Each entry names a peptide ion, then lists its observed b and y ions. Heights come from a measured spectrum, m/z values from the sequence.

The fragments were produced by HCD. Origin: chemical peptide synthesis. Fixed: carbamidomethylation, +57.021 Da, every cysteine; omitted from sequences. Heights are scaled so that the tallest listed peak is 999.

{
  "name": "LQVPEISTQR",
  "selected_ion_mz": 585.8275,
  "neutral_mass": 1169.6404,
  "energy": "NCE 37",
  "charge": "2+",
  "mz_array": [242.150,830.437,175.119,929.505,604.341,996.536,491.257,341.218,733.384,415.722],
  "intensity_array": [999,904,681,231,158,114,113,104,102,85],
  "ann": ["b2","y7","y1","y8","y5","b9","y4","b3","y6","y7++"]
}

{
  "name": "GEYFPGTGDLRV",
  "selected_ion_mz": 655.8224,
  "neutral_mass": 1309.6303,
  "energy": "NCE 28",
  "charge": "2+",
  "mz_array": [814.442,350.135,407.725,387.271,961.510,481.259,717.389,187.071,497.203,559.320,1124.573,660.367,594.256,274.187,502.298,752.325],
  "intensity_array": [999,354,247,96,85,82,78,66,28,28,25,24,6,5,4,3],
  "ann": ["y8","b3","y8++","y3","y9","y9++","y7","b2","b4","y5","y10","y6","b5","y2","y4","b7"]
}

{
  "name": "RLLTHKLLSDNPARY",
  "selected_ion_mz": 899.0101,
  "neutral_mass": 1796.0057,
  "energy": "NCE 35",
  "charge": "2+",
  "mz_array": [620.315,1177.705,808.473,1048.542,506.272,1176.637,1291.748,935.458,646.378,1313.696,730.423,749.478,862.562,822.374,820.960,657.352,1414.744,383.277,694.904,589.356,1640.912,1459.838,338.182,431.785,707.875],
  "intensity_array": [999,691,168,162,151,135,99,99,98,87,81,76,72,60,48,45,43,42,38,37,36,36,36,32,31],
  "ann": ["y5","b10","b14++","y9","y4","y10","b11","y8","b11++","y11","b13++","b6","b7","y7","y14++","y11++","y12","b3","b12++","b10++","y14","b13","y2","b7++","y12++"]
}

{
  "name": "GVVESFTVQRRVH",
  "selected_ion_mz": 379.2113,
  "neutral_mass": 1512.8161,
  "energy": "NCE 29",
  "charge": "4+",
  "mz_array": [565.315,629.836,630.346,448.265,156.077,521.799,157.097,397.741,552.296,348.202,348.207,256.166,255.145,679.370,411.246,299.179,377.212],
  "intensity_array": [999,685,388,346,217,164,145,130,70,50,50,19,12,12,12,10,9],
  "ann": ["y9++","y10++","b11++","y7++","y1","y8++","b2","y6++","b10++","y8+++","y5++","b3","y2","y11++","y3","y7+++","y9+++"]
}

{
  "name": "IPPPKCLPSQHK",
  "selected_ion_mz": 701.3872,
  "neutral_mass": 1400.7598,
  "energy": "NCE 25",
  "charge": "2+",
  "mz_array": [644.845,596.315,596.319,1191.630,211.144,1094.578,1118.603,547.792,628.334,284.172,308.197,147.113,806.459],
  "intensity_array": [999,740,740,544,288,71,61,49,46,43,34,34,31],
  "ann": ["y11++","y5","y10++","y10","b2","y9","b10","y9++","b11++","y2","b3","y1","b7"]
}

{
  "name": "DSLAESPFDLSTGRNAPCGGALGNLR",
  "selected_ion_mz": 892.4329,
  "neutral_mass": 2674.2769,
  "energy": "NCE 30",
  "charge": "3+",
  "mz_array": [1037.018,1080.534,1145.056,857.444,1180.574,800.902,316.150,1014.515,988.492,387.187,914.958,203.066,706.862,516.230,507.761,603.262,1237.116,917.462,1199.595,175.119,459.267,678.352],
  "intensity_array": [999,737,375,299,268,204,167,124,116,111,82,64,58,49,43,41,36,30,29,29,24,20],
  "ann": ["y20++","y21++","y22++","y17++","y23++","y16++","b3","y10","y19++","b4","y18++","b2","y14++","b5","y10++","b6","y24++","y9","y12","y1","y4","y13++"]
}

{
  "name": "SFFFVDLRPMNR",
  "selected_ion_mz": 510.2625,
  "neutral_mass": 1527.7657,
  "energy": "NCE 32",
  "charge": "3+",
  "mz_array": [647.840,393.724,574.306,235.108,500.771,517.255,175.119,451.237,721.374,382.176,337.182],
  "intensity_array": [999,581,426,146,128,84,62,51,29,17,12],
  "ann": ["y10++","y6++","y9++","b2","y8++","y4","y1","y7++","y11++","b3","y5++"]
}

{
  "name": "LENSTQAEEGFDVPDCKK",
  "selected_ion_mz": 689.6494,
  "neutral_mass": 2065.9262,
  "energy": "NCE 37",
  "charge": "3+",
  "mz_array": [647.318,435.238,243.134,746.387,1065.503,861.413,324.163,1194.546,550.265,275.208,1394.626,147.113,357.177,1323.589,1008.482,533.255,444.209,673.315,744.352,697.816,545.257,373.697,662.298,761.846,855.886,873.395,812.370],
  "intensity_array": [999,294,270,252,137,133,85,78,78,73,70,54,49,46,37,26,25,24,23,18,16,13,12,12,10,9,8],
  "ann": ["y5","y3","b2","y6","y9","y7","y5++","y10","y4","y2","y12","y1","b3","y11","y8","y9++","b4","b6","b7","y12++","b5","y6++","y11++","y13++","y15++","b8","y14++"]
}

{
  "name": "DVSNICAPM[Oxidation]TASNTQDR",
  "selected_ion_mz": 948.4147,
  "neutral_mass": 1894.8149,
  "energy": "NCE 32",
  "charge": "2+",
  "mz_array": [1136.500,1367.568,1207.537,529.262,720.327,416.178,215.103,568.754,892.412,791.364,519.252,760.329,633.295,302.135,175.119,290.146,1039.447,1480.652,604.272,418.204,857.382],
  "intensity_array": [999,385,356,337,260,251,204,187,173,112,93,92,80,71,66,35,34,30,30,26,26],
  "ann": ["y10","y12","y11","b5","y6","b4","b2","y10++","y8","y7","y4","b7","y5","b3","y1","y2","y9","y13","y11++","y3","b8"]
}

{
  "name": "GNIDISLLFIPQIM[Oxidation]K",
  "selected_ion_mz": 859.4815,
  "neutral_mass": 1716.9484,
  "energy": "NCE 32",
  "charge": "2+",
  "mz_array": [632.344,400.183,892.496,745.428,172.072,1005.580,1205.696,407.232,513.267,294.148,285.156,713.383,600.299,1118.664,826.467,973.535,1318.780,535.291,147.113,1433.807,1086.619],
  "intensity_array": [999,209,178,168,139,124,104,100,98,94,85,49,46,41,30,26,19,18,15,14,9],
  "ann": ["y5","b4","y7","y6","b2","y8","y10","y3","b5","y2","b3","b7","b6","y9","b8","b9","y11","y4","y1","y12","b10"]
}

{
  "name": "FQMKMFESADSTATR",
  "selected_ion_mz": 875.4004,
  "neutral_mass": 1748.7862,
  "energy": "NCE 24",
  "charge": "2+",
  "mz_array": [1215.517,1215.531,737.837,1084.491,276.134,535.283,666.310,808.380,672.317,937.422,650.310,407.175,801.866,1343.626,942.421,1474.634,1474.667,813.379,276.167],
  "intensity_array": [999,999,684,683,451,451,447,387,252,222,214,207,189,126,102,102,102,93,61],
  "ann": ["b10","y11","y13++","y10","b2","y5","b5","y8","y12++","y9","y6","b3","y14++","y12","b7","b13","y13","b6","y2"]
}

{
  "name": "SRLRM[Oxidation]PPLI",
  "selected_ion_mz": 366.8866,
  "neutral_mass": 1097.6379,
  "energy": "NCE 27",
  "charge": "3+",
  "mz_array": [330.684,484.279,379.211,132.102,427.737,439.292,257.166,244.140,854.466,513.326,357.224,660.361,245.186],
  "intensity_array": [999,591,542,405,137,89,64,56,22,14,14,13,7],
  "ann": ["b5++","b8++","b6++","y1","b7++","y4","b4++","b2","b7","b4","b3","b5","y2"]
}

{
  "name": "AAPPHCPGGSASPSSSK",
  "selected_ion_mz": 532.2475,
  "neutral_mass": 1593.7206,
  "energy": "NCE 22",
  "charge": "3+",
  "mz_array": [726.830,143.081,678.304,505.262,592.294,663.331,481.233,762.349,629.778,296.650,375.685,502.224,561.248,807.384,466.706,240.134,253.134],
  "intensity_array": [999,193,92,71,65,57,56,29,28,28,22,21,19,18,17,13,12],
  "ann": ["y15++","b2","y14++","y5","y6","y7","y11++","y16++","y13++","y6++","y8++","b11++","y12++","y9","b10++","b3","y5++"]
}